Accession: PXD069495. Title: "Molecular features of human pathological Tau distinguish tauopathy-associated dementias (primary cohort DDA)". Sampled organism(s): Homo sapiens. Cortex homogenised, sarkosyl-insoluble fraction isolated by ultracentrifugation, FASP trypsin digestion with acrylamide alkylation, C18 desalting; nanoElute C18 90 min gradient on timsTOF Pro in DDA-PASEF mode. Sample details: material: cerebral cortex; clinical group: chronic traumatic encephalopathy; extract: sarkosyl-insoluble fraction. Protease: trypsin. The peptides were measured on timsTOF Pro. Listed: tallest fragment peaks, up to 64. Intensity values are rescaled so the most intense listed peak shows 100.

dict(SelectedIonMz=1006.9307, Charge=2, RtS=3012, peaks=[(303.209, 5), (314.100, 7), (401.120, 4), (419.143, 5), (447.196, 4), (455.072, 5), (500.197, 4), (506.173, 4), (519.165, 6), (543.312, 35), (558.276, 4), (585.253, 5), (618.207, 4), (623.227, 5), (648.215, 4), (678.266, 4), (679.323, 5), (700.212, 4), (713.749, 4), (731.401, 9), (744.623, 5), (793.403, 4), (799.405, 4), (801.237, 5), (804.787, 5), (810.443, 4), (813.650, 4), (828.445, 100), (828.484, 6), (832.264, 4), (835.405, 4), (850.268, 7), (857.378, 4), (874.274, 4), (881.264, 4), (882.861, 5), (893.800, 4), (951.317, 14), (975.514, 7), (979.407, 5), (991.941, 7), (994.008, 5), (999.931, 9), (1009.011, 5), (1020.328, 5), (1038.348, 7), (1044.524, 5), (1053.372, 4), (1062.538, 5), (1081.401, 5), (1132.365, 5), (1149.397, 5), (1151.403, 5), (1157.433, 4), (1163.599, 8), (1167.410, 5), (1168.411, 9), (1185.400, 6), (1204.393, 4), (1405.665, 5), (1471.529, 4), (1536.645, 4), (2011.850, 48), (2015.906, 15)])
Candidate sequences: {"DSESSNDDTSFPSTPEGIK": "90%"}
Modifications: none; Molecular formula: C82H125N21O38; Theoretical neutral mass: 2011.8494 Da; Intensity explained: 46%; Bonds covered: 8 of 18; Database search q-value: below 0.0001; Species: Homo sapiens; Neutral mass: 2011.847 Da; Order taken from the database: D1-S4, N6-D8, S13-T14, P15-K19
Peak identities:
- y(5), 543.312
- y(7), 731.401
- y(8), 828.445
- y(9), 975.514
- y(10), 1062.538
- y(11), 1163.599
- b(4), 419.143
- b(5), 506.173
- b(8), 850.268
- b(9), 951.317
- b(10), 1038.348
- y(8)-H2O, 810.443
- y(10)-H2O, 1044.524
- b(3)-H2O, 314.100
- b(8)-H2O, 832.264
- b(10)-H2O, 1020.328
- b(11)-H2O, 1167.410